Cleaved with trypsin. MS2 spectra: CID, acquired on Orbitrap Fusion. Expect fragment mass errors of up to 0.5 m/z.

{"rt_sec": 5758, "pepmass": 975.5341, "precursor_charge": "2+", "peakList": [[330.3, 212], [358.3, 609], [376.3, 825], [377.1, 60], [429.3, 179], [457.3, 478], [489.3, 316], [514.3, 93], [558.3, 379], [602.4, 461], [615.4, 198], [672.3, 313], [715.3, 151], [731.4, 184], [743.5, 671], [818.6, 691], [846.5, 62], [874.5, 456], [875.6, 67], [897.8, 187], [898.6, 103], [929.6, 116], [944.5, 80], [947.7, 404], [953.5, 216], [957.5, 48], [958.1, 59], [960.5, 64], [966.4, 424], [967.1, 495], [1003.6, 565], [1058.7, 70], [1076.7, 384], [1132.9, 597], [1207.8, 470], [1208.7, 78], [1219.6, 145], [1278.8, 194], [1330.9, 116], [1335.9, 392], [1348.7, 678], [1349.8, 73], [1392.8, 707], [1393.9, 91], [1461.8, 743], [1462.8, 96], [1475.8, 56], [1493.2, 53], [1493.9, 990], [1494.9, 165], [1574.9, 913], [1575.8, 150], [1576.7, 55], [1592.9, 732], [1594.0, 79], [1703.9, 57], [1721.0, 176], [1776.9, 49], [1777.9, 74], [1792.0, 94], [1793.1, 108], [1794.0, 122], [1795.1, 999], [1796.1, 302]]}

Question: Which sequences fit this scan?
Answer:
  [TMT6plex]-QVTGGAMEESELIK[TMT6plex]	99%

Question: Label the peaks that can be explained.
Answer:
376.3	y1
489.3	y2
602.4	y3
731.4	y4
818.6	y5
947.7	y6
1076.7	y7
1207.8	y8
1278.8	y9
1335.9	y10
1392.8	y11
1493.9	y12
1592.9	y13
358.3	b1
457.3	b2
558.3	b3
615.4	b4
672.3	b5
743.5	b6
874.5	b7
1003.6	b8
1132.9	b9
1219.6	b10
1348.7	b11
1461.8	b12
1574.9	b13
929.6	y6-H2O
1058.7	y7-H2O
1475.8	y12-H2O
330.3	a1
429.3	a2
846.5	a7
966.4	p-H2O++
377.1	y1 13C
875.6	b7 13C
1208.7	y8 13C
1349.8	b11 13C
1393.9	y11 13C
1462.8	b12 13C
1494.9	y12 13C
1575.8	b13 13C
1594.0	y13 13C

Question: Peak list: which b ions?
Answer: b1, b2, b3, b4, b5, b6, b7, b8, b9, b10, b11, b12 and b13.

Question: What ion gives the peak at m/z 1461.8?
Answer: Peak m/z 1461.8 -> b12: the first 12 residues (QVTGGAMEESEL), charge 1+.

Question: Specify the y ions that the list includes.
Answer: y1, y2, y3, y4, y5, y6, y7, y8, y9, y10, y11, y12 and y13.